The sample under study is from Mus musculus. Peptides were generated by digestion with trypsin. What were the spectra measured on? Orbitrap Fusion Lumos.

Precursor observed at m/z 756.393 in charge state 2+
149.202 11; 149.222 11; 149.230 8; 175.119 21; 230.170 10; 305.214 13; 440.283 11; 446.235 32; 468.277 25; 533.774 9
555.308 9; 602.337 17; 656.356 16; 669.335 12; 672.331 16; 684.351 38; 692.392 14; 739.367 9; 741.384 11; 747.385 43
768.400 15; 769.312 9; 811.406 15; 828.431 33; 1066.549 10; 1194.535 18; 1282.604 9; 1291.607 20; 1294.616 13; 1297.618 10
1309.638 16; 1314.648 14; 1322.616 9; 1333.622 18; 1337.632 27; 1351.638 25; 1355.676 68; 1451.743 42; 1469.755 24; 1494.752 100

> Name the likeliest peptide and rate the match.
(tmtpro)-YSEPERPSSR
Estimated probability: 99%
Other contenders: none close

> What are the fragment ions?
175.12 y1; 305.21 tag ion; 440.28 a1; 446.24 y4; 468.28 b1; 533.77 b6 2+; 555.31 b2; 602.34 y5; 656.36 a3; 669.34 b9 2+; 684.35 b3; 747.39 prec-H2O 2+; 811.41 y7-NH3; 828.43 y7; 1066.55 b6

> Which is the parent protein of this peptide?
Protein transport protein Sec16A (Sec16a, E9QAT4), residues 1231 to 1240.

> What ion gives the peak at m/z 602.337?
The peak at m/z 602.337 is assigned to y5, which represents the last 5 residues (RPSSR), charge 1+.